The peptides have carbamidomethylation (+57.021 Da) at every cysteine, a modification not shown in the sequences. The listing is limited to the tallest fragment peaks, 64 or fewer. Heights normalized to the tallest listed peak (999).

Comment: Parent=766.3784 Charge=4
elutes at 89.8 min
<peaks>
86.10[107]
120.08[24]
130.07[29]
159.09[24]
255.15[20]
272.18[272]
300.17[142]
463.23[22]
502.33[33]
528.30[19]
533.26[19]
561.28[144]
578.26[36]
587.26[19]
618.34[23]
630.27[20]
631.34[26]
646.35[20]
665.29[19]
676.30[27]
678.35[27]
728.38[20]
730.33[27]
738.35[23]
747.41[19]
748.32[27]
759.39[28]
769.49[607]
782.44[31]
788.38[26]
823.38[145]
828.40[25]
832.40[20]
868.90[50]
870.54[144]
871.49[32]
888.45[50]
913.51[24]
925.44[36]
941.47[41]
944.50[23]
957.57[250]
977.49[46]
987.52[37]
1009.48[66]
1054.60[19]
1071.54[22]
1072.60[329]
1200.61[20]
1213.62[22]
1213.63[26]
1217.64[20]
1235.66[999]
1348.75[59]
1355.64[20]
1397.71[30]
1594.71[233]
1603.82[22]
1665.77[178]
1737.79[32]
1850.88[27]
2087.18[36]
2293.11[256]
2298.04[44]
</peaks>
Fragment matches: 86.10 immonium L/I; 120.08 immonium F; 646.35 b6; 678.35 y6; 868.90 y17²⁺; 925.44 y18²⁺; 1071.54 b11; 1213.63 b13; 1594.71 y15; 1665.77 y16
Proposed peptide: VAVFTQGPAAEAALAAGADRVGMDDLAAEM(+15.99)K (tentative, 55%) / anything else (tentative, 45%)

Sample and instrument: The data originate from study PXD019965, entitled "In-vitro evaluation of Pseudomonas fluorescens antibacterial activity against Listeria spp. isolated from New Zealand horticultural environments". The sample originates from Pseudomonas fluorescens. The sample: material: cells; medium: BHI broth; time: 24 h growth; extract: whole-cell lysate, tryptic digest. Proteolytic enzyme: trypsin. MS used: TripleTOF 6600.